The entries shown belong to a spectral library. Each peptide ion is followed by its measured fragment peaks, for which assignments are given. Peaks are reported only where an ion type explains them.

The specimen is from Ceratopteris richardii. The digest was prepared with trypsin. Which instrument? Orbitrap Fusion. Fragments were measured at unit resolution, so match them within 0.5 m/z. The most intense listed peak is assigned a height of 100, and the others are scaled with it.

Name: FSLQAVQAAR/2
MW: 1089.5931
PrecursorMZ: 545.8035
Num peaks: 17
175.2 9 y1
317.2 18 y3
428.8 29 y8++
445.2 41 y4
446.3 8 y4 M+1
476.3 23 b4
530.3 39 b5-NH3
536.5 100 p-H2O++
615.4 51 y6
616.3 9 y6 M+1
628.3 10 b6-H2O
646.4 20 b6
743.4 44 y7
744.4 11 y7 M+1
774.5 8 b7
856.5 12 y8
916.4 8 b9
Assignment confidence: 99%

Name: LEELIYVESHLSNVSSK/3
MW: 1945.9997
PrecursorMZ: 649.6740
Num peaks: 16
215.2 3 a2
243.1 6 b2
372.2 5 b3
373.2 1 b3 M+1
480.0 3 y9++
485.3 6 b4
486.2 1 b4 M+1
544.5 4 y10++
593.9 7 y11++
598.4 5 b5
599.5 2 b5 M+1
675.5 35 y12++
732.1 29 y13++
788.6 22 y14++
853.1 100 y15++
917.6 14 y16++
Assignment confidence: 99%